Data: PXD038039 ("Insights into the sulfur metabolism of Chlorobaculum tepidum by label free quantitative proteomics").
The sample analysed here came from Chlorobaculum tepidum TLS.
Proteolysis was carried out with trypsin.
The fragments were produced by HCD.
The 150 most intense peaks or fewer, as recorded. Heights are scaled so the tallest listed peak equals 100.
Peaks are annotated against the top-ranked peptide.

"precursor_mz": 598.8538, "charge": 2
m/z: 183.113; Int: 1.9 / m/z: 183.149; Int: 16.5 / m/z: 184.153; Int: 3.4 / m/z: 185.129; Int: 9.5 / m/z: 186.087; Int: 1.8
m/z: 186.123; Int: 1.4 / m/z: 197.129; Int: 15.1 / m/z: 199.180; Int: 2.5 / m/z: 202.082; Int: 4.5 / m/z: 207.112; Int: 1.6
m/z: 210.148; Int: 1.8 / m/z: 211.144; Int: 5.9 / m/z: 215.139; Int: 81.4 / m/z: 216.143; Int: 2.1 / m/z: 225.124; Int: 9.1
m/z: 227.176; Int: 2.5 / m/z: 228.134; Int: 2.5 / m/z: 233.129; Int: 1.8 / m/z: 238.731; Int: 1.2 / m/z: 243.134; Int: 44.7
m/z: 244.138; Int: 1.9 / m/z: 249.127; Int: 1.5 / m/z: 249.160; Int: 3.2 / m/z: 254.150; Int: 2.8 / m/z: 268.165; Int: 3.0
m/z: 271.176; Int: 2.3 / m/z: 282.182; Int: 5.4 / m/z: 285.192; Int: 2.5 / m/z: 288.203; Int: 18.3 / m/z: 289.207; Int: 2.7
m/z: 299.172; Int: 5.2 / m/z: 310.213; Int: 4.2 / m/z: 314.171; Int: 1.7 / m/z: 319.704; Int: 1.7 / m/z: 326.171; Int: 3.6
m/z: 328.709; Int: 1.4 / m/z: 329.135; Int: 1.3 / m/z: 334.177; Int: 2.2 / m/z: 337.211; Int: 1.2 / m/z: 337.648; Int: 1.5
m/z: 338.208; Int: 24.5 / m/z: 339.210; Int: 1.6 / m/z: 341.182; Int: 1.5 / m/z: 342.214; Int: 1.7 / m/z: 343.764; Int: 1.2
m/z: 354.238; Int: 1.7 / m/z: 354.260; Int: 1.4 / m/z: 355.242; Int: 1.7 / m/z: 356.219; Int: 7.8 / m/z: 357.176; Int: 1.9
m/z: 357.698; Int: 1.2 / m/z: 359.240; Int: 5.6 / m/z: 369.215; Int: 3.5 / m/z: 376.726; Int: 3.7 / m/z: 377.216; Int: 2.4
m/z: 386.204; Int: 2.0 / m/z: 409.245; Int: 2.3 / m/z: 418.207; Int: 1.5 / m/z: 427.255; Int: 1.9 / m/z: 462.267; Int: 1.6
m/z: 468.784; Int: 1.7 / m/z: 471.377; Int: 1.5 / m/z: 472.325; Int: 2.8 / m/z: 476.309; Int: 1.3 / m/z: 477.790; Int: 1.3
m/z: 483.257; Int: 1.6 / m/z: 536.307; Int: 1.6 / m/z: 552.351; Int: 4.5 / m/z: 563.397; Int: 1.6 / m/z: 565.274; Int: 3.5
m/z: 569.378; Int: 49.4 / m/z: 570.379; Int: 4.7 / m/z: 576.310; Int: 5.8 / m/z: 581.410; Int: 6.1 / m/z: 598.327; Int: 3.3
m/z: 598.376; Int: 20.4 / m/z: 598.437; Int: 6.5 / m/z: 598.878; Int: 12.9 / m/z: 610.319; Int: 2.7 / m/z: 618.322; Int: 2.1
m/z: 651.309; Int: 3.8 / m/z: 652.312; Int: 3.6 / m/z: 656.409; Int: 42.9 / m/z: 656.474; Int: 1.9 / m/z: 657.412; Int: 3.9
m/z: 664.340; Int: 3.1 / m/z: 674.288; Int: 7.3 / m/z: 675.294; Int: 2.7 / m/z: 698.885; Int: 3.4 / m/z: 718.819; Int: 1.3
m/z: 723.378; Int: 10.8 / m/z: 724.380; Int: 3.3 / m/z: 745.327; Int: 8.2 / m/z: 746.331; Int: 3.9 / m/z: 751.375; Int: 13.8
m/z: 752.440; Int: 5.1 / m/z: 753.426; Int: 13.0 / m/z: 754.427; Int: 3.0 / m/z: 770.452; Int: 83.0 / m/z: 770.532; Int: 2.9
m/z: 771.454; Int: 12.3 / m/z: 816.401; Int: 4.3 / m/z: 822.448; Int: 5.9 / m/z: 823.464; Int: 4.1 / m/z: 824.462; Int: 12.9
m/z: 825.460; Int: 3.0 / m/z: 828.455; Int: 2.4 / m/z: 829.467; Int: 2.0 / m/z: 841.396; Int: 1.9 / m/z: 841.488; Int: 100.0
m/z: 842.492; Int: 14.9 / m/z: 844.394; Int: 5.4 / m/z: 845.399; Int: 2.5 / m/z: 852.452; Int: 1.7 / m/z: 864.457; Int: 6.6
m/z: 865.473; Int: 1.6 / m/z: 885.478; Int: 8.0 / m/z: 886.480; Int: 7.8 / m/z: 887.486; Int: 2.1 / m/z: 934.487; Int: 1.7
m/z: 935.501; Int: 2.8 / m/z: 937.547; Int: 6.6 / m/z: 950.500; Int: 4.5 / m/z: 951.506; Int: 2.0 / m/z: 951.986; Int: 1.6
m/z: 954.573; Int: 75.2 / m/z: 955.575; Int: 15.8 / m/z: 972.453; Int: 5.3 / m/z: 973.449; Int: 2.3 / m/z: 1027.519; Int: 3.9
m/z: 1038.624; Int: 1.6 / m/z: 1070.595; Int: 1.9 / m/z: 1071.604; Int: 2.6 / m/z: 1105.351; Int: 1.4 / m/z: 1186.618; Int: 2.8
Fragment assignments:
m/z 183.15: int PL-28
m/z 184.15: int PL-28 iso1
m/z 185.13: int LA
m/z 186.09: int AN
m/z 199.18: int IL-28
m/z 202.08: int NS
m/z 211.14: int PL
m/z 215.14: a2
m/z 216.14: a2 iso1
m/z 225.12: b2-18
m/z 227.18: int IL
m/z 243.13: b2
m/z 244.14: b2 iso1
m/z 271.18: y2-17
m/z 282.18: int PLA
m/z 285.19: y5^2
m/z 288.20: y2
m/z 289.21: y2 iso1
m/z 299.17: int LAN
m/z 319.70: y6-18^2
m/z 328.71: y6^2
m/z 338.21: b3-18
m/z 339.21: b3-18 iso1
m/z 342.21: y3-17
m/z 356.22: b3
m/z 359.24: y3
m/z 369.22: int SPLA
m/z 376.73: y7-18^2
m/z 377.22: y7-17^2
m/z 386.20: int LANS
m/z 409.25: b4-18
m/z 427.26: b4
m/z 468.78: y9-18^2
m/z 472.33: y4
m/z 477.79: y9^2
m/z 552.35: y5-17
m/z 569.38: y5
m/z 570.38: y5 iso1
m/z 610.32: b6-18
m/z 656.41: y6
m/z 657.41: y6 iso1
m/z 752.44: y7-18
m/z 753.43: y7-17
m/z 754.43: y7-17 iso1
m/z 770.45: y7
m/z 771.45: y7 iso1
m/z 824.46: y8-17
m/z 825.46: y8-17 iso1
m/z 841.49: y8
m/z 842.49: y8 iso1
m/z 937.55: y9-17
m/z 954.57: y9
m/z 955.58: y9 iso1
Proposed sequence: EILANSPLAIR, very high, 99%
Formula: C53H93N15O16; Calculated monoisotopic mass: 1195.6925 Da; Matched intensity: 71%; Protein: 1,4-dihydroxy-2-naphthoyl-CoA synthase (menB, Q8KBE2); Protein positions: 228-238; Species: Chlorobaculum tepidum
Likely interfering peptide: VAYISVFEGGR, charge 2, m/z 599.32; its peaks: b3 334.18, y4 418.21, y5 565.27, y6 664.34, y7 751.38, y8 864.46, y9 1027.52